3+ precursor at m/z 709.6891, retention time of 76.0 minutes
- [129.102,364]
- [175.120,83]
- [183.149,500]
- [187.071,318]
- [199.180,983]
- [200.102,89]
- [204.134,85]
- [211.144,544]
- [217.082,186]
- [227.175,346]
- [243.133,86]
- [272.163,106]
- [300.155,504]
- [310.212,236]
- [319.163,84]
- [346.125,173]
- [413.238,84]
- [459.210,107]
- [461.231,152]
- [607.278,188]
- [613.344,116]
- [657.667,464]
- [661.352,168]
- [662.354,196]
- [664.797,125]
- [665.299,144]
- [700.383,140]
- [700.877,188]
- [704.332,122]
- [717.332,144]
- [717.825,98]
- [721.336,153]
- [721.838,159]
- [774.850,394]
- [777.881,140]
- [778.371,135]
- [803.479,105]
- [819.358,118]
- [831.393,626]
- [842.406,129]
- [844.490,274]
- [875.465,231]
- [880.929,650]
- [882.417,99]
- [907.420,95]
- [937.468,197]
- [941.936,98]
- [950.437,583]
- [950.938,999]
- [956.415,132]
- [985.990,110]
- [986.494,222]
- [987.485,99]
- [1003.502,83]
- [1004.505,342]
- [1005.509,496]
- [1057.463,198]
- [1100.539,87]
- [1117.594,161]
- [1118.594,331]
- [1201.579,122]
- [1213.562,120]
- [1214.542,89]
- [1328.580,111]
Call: GVPLVLDTMTDDEKLNNPR (strong); alternatively LISEELLDGVTHDAQENSR isolated at M+1 (very weak)
Another sequence also explains some of the peaks.
PTMs: none
Molecular formula: C90H151N25O32S
Monoisotopic mass: 2126.0678 Da
Matched intensity: 24%
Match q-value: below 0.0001
Precursor neutral mass: 2126.045 Da
Fragment assignments, taking the likeliest candidate:
- [129.102,364] = a2
- [175.120,83] = y1
- [183.149,500] = n/a
- [187.071,318] = n/a
- [199.180,983] = n/a
- [200.102,89] = n/a
- [204.134,85] = n/a
- [211.144,544] = n/a
- [217.082,186] = n/a
- [227.175,346] = n/a
- [243.133,86] = n/a
- [272.163,106] = n/a
- [300.155,504] = n/a
- [310.212,236] = n/a
- [319.163,84] = n/a
- [346.125,173] = n/a
- [413.238,84] = n/a
- [459.210,107] = n/a
- [461.231,152] = n/a
- [607.278,188] = n/a
- [613.344,116] = y5
- [657.667,464] = y17+++
- [661.352,168] = n/a
- [662.354,196] = n/a
- [664.797,125] = n/a
- [665.299,144] = n/a
- [700.383,140] = n/a
- [700.877,188] = n/a
- [704.332,122] = n/a
- [717.332,144] = y12++
- [717.825,98] = n/a
- [721.336,153] = n/a
- [721.838,159] = n/a
- [774.850,394] = y13++
- [777.881,140] = n/a
- [778.371,135] = n/a
- [803.479,105] = n/a
- [819.358,118] = n/a
- [831.393,626] = y14++
- [842.406,129] = n/a
- [844.490,274] = n/a
- [875.465,231] = n/a
- [880.929,650] = y15++
- [882.417,99] = n/a
- [907.420,95] = n/a
- [937.468,197] = y16++
- [941.936,98] = n/a
- [950.437,583] = n/a
- [950.938,999] = n/a
- [956.415,132] = n/a
- [985.990,110] = y17++
- [986.494,222] = y17++ isotope
- [987.485,99] = n/a
- [1003.502,83] = n/a
- [1004.505,342] = n/a
- [1005.509,496] = n/a
- [1057.463,198] = n/a
- [1100.539,87] = y9
- [1117.594,161] = n/a
- [1118.594,331] = n/a
- [1201.579,122] = y10
- [1213.562,120] = n/a
- [1214.542,89] = n/a
- [1328.580,111] = n/a
Probable second peptide in the scan: DALLENVTVAADGK/2 at m/z 708.37, with b2 187.07, y2 204.13, b3 300.16, y3 319.16, b4 413.24, y5 461.23, y7 661.35, y10 1003.50

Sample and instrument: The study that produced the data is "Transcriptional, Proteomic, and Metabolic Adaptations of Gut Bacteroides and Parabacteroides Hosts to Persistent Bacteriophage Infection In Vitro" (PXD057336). The digesting enzyme was trypsin. Setup: Orbitrap Exploris 480, HCD.